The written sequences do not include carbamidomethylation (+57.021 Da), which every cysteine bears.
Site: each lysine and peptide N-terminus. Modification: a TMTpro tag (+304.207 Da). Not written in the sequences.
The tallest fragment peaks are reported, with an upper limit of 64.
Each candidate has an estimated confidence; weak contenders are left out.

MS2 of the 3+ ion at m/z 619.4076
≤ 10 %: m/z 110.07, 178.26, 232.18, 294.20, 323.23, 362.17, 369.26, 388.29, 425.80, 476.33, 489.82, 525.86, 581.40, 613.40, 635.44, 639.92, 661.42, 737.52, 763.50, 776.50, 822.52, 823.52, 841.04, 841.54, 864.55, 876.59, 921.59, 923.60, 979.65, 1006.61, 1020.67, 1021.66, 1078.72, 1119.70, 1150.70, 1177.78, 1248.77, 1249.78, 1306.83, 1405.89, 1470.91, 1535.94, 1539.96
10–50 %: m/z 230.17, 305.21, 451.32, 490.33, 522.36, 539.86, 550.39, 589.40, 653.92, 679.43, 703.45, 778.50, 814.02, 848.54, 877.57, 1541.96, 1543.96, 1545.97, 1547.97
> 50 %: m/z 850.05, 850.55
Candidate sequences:
* KLEVVEVK - very strong
Mods: only the fixed ones | Formula: C67[13C]21H153N13[15N]6O22 | Monoisotopic mass: 1855.1964 Da | Error: +2.4 ppm | Bonds covered: 7 of 7 | Protein: Receptor-type tyrosine-protein phosphatase mu (Ptprm, P28828) | Neutral mass: 1855.201 Da
Ions assigned: y1+ 451.32 | b3++ 490.33 | b6++ 653.92 | b4++ 539.86 | y2+ 550.39 | y3+ 679.43 | y4+ 778.50 | b5++ 589.40 | tag ion 305.21 | y5+ 877.57 | b7++ 703.45 | b1++ 369.26 | y7+ 1119.70 | y6+ 1006.61 | b2++ 425.80 | b4+ 1078.72 | b3+ 979.65 | b6+ 1306.83 | b5+ 1177.78 | parent-H2O+++ 613.40 | b7+ 1405.89 | b1+ 737.52 | y3-H2O+ 661.42

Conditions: Taxon: Mus musculus. The sample: material: heart. Proteins were cut into peptides with trypsin. Tandem mass spectra were obtained on Orbitrap Fusion Lumos by means of HCD fragmentation.